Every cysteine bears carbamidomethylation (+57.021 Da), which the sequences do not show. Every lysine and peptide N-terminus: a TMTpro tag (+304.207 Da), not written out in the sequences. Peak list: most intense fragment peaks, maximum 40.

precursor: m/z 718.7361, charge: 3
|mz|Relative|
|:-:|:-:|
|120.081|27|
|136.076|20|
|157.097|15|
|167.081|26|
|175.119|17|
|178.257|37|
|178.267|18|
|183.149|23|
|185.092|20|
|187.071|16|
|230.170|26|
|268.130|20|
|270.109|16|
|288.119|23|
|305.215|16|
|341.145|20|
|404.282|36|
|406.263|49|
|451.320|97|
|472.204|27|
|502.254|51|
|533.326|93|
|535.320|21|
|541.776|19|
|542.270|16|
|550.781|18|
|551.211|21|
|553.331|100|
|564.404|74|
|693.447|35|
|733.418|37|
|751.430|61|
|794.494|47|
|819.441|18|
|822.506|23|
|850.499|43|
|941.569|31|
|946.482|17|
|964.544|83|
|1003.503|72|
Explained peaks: 451.320 y1, 533.326 b2, 564.404 y2, 1003.503 b7, 794.494 y4, 404.282 b1, 693.447 y3, 941.569 y5, 120.081 F immonium, 946.482 b6, 305.215 whole tag
Sequence: VEPSDNGPLFTELK
ID confidence: 99%
Modified residues: only the fixed ones; Formula: C85[13C]14H158N18[15N]4O30; Calculated monoisotopic mass: 2153.1865 Da; Error: -0.0 ppm; Share of listed intensity explained: 38%; Observed mass: 2153.186 Da; Order not fixed by the main ion series: P3-N6, P8-L9

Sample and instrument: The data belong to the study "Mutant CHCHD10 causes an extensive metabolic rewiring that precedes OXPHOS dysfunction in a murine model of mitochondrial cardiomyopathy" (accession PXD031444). Sample from Mus musculus. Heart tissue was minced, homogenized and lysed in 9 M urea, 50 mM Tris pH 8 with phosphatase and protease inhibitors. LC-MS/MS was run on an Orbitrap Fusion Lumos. Sample details: material: heart. The protease here was trypsin. The instrument in this experiment was Orbitrap Fusion Lumos; ions were fragmented by HCD.